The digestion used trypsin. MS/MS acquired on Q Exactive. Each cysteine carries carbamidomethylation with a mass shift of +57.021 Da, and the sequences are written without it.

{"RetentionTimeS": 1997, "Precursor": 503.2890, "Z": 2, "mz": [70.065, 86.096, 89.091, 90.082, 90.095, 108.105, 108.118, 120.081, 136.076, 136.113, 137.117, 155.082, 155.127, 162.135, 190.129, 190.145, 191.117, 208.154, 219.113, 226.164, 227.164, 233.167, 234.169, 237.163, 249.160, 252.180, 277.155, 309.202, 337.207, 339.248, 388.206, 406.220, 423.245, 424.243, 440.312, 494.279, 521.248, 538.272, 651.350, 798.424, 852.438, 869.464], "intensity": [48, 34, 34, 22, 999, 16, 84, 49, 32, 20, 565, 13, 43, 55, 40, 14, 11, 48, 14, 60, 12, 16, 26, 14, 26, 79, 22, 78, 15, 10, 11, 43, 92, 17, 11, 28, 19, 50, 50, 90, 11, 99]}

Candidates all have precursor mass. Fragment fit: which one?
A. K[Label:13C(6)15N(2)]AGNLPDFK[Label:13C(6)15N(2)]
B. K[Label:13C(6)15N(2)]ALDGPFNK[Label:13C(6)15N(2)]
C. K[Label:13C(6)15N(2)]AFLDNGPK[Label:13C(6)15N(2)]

K[Label:13C(6)15N(2)]AFLDNGPK[Label:13C(6)15N(2)], candidate C. Matched ions (b and y): 4 for A, 4 for B and 9 for C.

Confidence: 99%
Annotation:
- imm P, 70.065
- imm L/I, 86.096
- imm F, 120.081
- y1-H2O, 137.117
- y1, 155.127
- b2-H2O, 190.145
- b2, 208.154
- y2-H2O, 234.169
- y2, 252.180
- y3, 309.202
- y4-NH3, 406.220
- y4, 423.245
- parent-H2O++, 494.279
- y5-NH3, 521.248
- y5, 538.272
- y6, 651.350
- y7, 798.424
- y8-NH3, 852.438
- y8, 869.464